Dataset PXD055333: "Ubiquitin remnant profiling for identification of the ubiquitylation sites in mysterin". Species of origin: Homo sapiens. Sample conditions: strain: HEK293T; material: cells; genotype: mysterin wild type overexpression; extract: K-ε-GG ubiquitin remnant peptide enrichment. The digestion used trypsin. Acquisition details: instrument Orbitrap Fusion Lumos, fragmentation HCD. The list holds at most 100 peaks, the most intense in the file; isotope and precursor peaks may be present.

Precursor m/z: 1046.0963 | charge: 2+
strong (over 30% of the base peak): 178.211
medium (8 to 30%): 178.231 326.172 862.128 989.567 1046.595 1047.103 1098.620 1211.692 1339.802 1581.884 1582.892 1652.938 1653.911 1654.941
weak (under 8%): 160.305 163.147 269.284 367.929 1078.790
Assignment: DPIIAK[GG]QLFSSLFSGILK
Match confidence: 90%
Mods: a diglycine remnant of ubiquitin on K6
Calculated mass: 2090.1776 Da
Mass error: +0.2 ppm
Backbone bonds with an ion: 5 of 17
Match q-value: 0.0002
Source protein: DNA-dependent protein kinase catalytic subunit (PRKDC, P78527)
Residues: 2801-2818
Peak assignments: [(326.172, "b3"), (1211.692, "y11"), (1652.938, "y14"), (1582.892, "y13 isotope"), (1098.620, "y10"), (1581.884, "y13")]